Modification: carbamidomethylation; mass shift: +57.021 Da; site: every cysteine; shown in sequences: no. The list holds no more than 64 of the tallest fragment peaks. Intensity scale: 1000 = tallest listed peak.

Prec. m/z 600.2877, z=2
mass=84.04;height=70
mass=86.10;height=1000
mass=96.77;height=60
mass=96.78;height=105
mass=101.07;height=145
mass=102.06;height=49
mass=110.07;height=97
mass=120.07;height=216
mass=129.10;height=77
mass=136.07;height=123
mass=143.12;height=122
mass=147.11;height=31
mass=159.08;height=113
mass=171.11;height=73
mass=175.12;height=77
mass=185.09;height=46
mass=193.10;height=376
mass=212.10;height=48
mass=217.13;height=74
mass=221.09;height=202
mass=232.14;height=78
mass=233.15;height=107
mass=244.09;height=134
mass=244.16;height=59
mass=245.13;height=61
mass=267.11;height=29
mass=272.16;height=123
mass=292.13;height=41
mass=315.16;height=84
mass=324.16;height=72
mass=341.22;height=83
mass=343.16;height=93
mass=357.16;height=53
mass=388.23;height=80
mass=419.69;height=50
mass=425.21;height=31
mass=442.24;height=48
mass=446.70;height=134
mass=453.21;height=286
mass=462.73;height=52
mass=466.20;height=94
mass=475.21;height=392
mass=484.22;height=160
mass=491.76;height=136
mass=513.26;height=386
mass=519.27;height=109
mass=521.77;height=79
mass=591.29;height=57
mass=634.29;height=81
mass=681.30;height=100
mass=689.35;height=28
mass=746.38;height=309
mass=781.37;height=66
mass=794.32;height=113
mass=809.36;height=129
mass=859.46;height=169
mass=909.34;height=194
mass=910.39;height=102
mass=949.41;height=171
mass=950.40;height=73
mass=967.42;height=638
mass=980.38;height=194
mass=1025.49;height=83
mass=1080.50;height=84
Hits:
* SVHEPMQTGIT (prob. 0.99)
Modified residues: none | Chemical formula: C50H82N14O18S | Calculated mass: 1198.5652 Da | Mass error: -3.6 ppm | Bonds covered: 7 of 10 | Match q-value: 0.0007 | Precursor neutral mass: 1198.561 Da | Peptide ends: one end was not made by the enzyme | Residues the ladder does not order: S1-H3, P5-M6
Peaks accounted for: 84.04 is imm. E-H2O; 86.10 is imm. L/I; 101.07 is imm. Q; 102.06 is y1-H2O; 110.07 is imm. H; 120.07 is y1; 143.12 is int. GI-CO; 159.08 is int. TG; 171.11 is int. GI; 233.15 is y2; 267.11 is int. HE; 272.16 is y3-H2O; 324.16 is b3; 357.16 is int. PMQ; 425.21 is a4; 446.70 is b8-H2O 2+; 453.21 is b4; 475.21 is b9-H2O 2+; 484.22 is b9 2+; 519.27 is y5; 591.29 is precursor-H2O 2+; 681.30 is b6; 809.36 is b7; 910.39 is b8; 949.41 is b9-H2O; 950.40 is b9-NH3; 967.42 is b9; 1080.50 is b10

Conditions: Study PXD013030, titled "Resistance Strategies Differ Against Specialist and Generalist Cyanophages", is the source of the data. Recorded for this sample: organism: Synechococcus; treatment: cyanophage infection. Enzyme: trypsin. For these measurements the instrument was Q Exactive and fragmentation was done by HCD.